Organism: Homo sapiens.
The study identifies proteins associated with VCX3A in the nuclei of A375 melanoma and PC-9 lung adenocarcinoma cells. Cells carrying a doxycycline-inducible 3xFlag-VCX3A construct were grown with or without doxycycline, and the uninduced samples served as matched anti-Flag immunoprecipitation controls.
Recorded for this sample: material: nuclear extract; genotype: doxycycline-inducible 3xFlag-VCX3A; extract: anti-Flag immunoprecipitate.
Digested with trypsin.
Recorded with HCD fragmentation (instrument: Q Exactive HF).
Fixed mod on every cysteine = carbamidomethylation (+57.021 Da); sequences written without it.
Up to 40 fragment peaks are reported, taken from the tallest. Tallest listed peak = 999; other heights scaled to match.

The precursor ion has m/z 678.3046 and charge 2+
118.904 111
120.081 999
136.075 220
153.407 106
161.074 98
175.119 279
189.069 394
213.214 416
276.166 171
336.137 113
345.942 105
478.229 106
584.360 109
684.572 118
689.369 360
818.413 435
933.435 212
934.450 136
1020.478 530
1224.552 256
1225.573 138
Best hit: MGFSDEGGWLTR 0.99
Precursor error: -2.2 ppm
Explained intensity: 71%
Order not shown by the fragments: G7-L10
Fragment matches: imm. F = 120.081, y9 = 1020.478, y7 = 818.413, b2 = 189.069, y6 = 689.369, y1 = 175.119, y11 = 1224.552, y8 = 933.435, y2 = 276.166, b3 = 336.137, a2 = 161.074